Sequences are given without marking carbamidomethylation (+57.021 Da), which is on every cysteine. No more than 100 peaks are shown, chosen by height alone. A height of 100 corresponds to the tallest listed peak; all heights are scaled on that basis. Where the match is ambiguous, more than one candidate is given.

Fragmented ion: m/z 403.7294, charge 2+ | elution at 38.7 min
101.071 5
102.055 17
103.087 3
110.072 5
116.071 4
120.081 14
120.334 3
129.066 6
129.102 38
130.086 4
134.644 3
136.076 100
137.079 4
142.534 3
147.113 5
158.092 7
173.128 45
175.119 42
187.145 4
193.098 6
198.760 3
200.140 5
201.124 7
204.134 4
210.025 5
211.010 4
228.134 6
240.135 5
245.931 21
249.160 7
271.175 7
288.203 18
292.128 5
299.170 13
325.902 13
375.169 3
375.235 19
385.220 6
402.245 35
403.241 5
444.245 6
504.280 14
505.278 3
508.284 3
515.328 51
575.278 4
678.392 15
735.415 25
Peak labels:
175.119 y1
288.203 y2
515.328 y4
678.392 y5
735.415 y6
129.066 b2
292.128 b3
158.092 y1-NH3
271.175 y2-NH3
385.220 y3-NH3
101.071 a2
200.140 int(LN-CO)
228.134 int(LN)
504.280 int(YLNL)
136.076 Imm-Y
137.079 Imm-Y iso1
Likeliest peptide: AGYLNLR (confidence 98%)
Elemental formula: C36H59N11O10; Explained intensity: 50%; Cleavages seen: 5 of 6; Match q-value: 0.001; Protein: DCC-interacting protein 13-beta (APPL2, Q8NEU8); Position in protein: 281-287; Taxon: Homo sapiens; Order taken from the database: L4-N5

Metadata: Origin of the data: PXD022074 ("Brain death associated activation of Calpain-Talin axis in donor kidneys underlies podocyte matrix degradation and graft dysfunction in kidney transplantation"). The sample was sourced from Homo sapiens. Recorded for this sample: run type: fraction series; material: kidney cortex biopsy, pooled; fraction: gel slice 10. The digest was prepared with trypsin. What were the spectra measured on? Q Exactive HF.